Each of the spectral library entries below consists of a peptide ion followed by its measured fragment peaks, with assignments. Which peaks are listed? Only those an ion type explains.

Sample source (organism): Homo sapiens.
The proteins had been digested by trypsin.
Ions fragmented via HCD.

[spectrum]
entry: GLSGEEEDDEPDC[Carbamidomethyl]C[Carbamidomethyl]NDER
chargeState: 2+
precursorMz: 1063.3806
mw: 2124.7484
     peak_mz    Abundance          ion
======================================
     143.118           13           a2
     175.119           11           y1
     187.072            9      int(GE)
     213.087            5      int(PD)
     241.083            7  int(EE-H2O)
     258.145            7           b3
     259.092           10      int(EE)
     274.104           11     int(SGE)
     297.154            4       b4-H2O
     304.161           32           y2
     403.145            7    int(SGEE)
     419.186            9           y3
     693.262            8           y5
     853.291           31           y6
     968.326           11           y7
    1065.372          100           y8
    1176.405           11       y9-H2O
    1194.416           22           y9
    1309.434           19          y10
    1424.467           32          y11
    1535.513            9      y12-H2O
    1553.512           13          y12
    1682.553           10          y13
    1868.626            5          y15
Confidence: 99%

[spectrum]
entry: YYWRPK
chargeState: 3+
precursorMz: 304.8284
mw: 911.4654
     peak_mz    Abundance          ion
======================================
     129.102            6       y1-H2O
     130.086           10       y1-NH3
     136.075          100   Y immonium
     147.112           27           y1
     159.091            4   W immonium
     244.165            3           y2
     285.163            4     y4-NH3^2
     299.137           11           a2
     375.207           11         y5^2
     400.265           14           y3
     586.344           36           y4
Confidence: 99%